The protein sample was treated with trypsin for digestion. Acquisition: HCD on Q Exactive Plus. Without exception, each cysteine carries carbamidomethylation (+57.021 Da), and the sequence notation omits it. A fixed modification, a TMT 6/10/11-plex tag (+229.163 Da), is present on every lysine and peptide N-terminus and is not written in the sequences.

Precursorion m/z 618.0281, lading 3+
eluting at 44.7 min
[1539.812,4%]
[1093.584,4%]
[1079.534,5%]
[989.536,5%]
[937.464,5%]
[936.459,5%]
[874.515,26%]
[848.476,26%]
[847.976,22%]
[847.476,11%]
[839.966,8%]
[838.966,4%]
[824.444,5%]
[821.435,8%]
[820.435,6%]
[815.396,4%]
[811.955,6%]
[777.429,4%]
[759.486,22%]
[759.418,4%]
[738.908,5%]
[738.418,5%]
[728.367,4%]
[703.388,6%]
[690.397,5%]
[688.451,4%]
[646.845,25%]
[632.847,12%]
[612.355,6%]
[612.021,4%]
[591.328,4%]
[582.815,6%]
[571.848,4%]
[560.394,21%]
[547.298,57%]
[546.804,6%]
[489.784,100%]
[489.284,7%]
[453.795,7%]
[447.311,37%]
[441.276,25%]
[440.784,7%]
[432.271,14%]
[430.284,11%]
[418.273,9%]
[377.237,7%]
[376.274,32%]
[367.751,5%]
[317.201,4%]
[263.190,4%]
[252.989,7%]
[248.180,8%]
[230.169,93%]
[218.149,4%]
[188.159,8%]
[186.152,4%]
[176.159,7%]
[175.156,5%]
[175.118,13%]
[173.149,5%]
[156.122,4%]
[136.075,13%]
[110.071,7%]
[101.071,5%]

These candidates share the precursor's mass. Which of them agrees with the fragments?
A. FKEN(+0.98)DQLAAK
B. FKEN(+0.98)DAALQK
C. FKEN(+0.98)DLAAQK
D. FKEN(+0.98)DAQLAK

(D)
Matching b and y ions: 14 for A, 14 for B, 12 for C and 18 for D.

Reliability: secure, 99%
Interpreted peaks:
489.784 → b4^2+
230.169 → whole tag
547.298 → b5^2+
447.311 → y2
376.274 → y1
874.515 → y6
646.845 → b7^2+
759.486 → y5
560.394 → y3
432.271 → b3^2+
430.284 → y2-17
377.237 → b1
582.815 → b6^2+
703.388 → b8^2+
612.355 → precursor-17^3+
738.908 → b9^2+
367.751 → b2^2+
101.071 → immonium Q
738.418 → y9^2+
989.536 → y7
688.451 → y4
612.021 → precursor-18^3+
1093.584 → b5